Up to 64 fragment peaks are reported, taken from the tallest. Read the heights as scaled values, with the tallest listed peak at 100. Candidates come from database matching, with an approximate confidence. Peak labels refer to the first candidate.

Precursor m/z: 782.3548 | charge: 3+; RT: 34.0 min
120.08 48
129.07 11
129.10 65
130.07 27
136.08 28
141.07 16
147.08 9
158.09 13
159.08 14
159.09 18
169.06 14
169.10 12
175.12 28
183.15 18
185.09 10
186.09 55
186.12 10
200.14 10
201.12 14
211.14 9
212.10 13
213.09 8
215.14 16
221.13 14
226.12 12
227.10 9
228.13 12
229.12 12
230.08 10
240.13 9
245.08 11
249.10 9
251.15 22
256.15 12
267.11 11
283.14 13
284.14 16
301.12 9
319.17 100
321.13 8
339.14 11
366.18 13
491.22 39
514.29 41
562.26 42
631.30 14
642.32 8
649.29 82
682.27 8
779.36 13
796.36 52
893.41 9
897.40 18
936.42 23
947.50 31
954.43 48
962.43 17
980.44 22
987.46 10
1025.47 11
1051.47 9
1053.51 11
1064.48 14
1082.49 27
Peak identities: 175.12 [y(1)+], 319.17 [y(3)+], 491.22 [y(5)+], 562.26 [y(6)+], 649.29 [y(7)+], 796.36 [y(8)+], 897.40 [y(9)+], 954.43 [y(10)+], 1025.47 [y(11)+], 1082.49 [y(12)+], 186.09 [b(2)+], 642.32 [b(6)+], 893.41 [b(9)+], 980.44 [b(10)+], 936.42 [y(10)-H2O+], 1064.48 [y(12)-H2O+], 169.06 [b(2)-NH3+], 962.43 [b(10)-H2O+], 158.09 [a(2)+], 129.07 [int(GA)], 141.07 [int(GT-H2O)], 159.08 [int(GT)], 185.09 [int(SP)], 200.14 [int(NL-CO)], 201.12 [int(LD-CO)], 228.13 [int(NL)], 229.12 [int(LD)], 230.08 [int(GDG)], 245.08 [int(DE)], 284.14 [int(PW)], 301.12 [int(AGDG)], 339.14 [int(HGGS)], 366.18 [int(EVH)], 120.08 [imm F], 159.09 [imm W]
Shortlist:
- ANLDEVHGGSPWGAGTFSAGDGSR | 99%
Mods: none
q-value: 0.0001
Residues the ladder does not order: A1-N2, L3-V6, H7-G9, P11-W12, G20-D21, G22-S23

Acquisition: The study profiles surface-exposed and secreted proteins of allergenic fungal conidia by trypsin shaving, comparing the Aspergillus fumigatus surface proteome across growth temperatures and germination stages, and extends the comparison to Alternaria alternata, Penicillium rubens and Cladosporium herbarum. Experimental condition: organism: Alternaria alternata; material: resting conidia. Enzyme: trypsin. The mass spectrometer was Q Exactive.